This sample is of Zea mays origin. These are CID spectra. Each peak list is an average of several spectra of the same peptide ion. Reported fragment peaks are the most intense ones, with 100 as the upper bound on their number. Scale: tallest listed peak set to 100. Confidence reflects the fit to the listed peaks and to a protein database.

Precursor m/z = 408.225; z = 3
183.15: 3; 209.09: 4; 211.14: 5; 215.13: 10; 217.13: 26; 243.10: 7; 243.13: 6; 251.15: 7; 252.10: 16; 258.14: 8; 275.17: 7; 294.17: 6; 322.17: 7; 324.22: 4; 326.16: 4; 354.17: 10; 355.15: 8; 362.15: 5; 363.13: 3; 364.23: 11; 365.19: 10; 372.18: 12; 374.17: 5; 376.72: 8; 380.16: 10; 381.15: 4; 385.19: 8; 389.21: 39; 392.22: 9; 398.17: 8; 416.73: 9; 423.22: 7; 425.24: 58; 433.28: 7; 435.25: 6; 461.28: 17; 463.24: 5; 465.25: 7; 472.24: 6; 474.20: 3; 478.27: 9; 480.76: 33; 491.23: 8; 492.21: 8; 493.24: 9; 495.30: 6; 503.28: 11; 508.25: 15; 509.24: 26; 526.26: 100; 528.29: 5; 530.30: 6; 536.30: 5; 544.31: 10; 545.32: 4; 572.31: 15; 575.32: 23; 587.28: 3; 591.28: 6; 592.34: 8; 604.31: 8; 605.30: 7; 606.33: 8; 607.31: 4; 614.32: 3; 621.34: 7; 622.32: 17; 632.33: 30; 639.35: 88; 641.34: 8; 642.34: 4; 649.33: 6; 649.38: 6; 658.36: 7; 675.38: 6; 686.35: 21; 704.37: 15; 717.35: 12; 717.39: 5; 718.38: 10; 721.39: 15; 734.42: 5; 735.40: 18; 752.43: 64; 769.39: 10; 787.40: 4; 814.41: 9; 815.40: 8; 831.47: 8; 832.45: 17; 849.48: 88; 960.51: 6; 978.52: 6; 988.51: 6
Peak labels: y2+ = 275.17 | y3+ = 389.21 | y4+ = 526.26 | y5+ = 639.35 | y6+ = 752.43 | y6++ = 376.72 | y7+ = 849.48 | y7++ = 425.24 | y8+ = 978.52 | b3+ = 374.17 | y2-NH3+ = 258.14 | y3-NH3+ = 372.18 | y4-H2O+ = 508.25 | y4-NH3+ = 509.24 | y5-NH3+ = 622.32 | y6-NH3+ = 735.40 | y7-NH3+ = 832.45 | y7-NH3++ = 416.73 | y8-H2O+ = 960.51 | y8-H2O++ = 480.76 | a2+ = 217.13 | int(PL-CO) = 183.15 | int(PL) = 211.14 | int(LE-CO) = 215.13 | int(NQ) = 243.10 | int(LE) = 243.13 | int(LH) = 251.15 | int(HN) = 252.10 | int(PLL) = 324.22 | int(LLH) = 364.23 | int(LHN) = 365.19 | int(HNQ) = 380.16 | int(PLLH) = 461.28 | int(LLHN) = 478.27 | int(LHNQ) = 493.24 | int(PLLHN) = 575.32
Candidate peptides: {"MLEPLLHNQK": "99%"}
Chemical formula: C54H91N15O15S
Matched intensity: 64%
Stretches of unproven order: M1-L2, Q9-K10